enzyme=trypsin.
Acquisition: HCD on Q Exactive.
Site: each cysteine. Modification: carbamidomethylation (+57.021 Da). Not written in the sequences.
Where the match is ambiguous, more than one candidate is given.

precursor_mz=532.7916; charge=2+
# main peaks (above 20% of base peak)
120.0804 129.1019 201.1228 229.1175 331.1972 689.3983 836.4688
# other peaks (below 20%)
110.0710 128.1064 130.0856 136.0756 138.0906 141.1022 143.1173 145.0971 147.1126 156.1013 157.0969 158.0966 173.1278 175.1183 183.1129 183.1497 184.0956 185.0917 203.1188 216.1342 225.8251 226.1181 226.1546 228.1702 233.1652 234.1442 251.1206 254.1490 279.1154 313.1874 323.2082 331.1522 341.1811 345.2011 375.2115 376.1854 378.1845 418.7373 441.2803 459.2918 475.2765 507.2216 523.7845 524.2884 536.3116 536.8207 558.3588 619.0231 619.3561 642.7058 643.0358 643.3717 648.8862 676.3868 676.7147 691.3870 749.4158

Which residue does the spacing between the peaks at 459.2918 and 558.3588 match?
The gap amounts to 99.0670; the matching residue is valine (V) at residue mass 99.0684.

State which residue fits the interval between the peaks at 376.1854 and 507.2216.
Measured gap 131.0362 versus residue mass 131.0405: a match to methionine (M).

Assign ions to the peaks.
  201.12 a2+
  120.08 imm. F
  129.10 y1-H2O+
  331.20 y3+
  229.12 b2+
  836.47 y7+
  689.40 y6+
  418.74 y7++
  558.36 y5+
  251.12 internal FM-CO
  234.14 y2+
  459.29 y4+
  376.19 b3+
  147.11 y1+
  279.12 internal FM
  130.09 y1-NH3+
  228.17 internal VK
  313.19 y3-H2O+
  226.15 internal KP
  157.10 internal PS-CO
  524.29 precursor-H2O++ isotope
  475.28 y8++
  523.78 precursor-H2O++
  185.09 internal PS
  378.18 internal FMV
  216.13 y2-H2O+
  507.22 b4+
  345.20 y6++
  441.28 y4-H2O+

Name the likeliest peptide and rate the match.
DLFMVKPSK
ID confidence: very high, 99%

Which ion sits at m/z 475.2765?
Assignment for m/z 475.2765: y8++, i.e. the last 8 residues (LFMVKPSK), charge 2+.

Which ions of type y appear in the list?
y1, y2, y3, y4, y5, y6, y7 and y8.

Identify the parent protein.
Protein polybromo-1 (PBRM1, Q86U86), residues 544 to 552.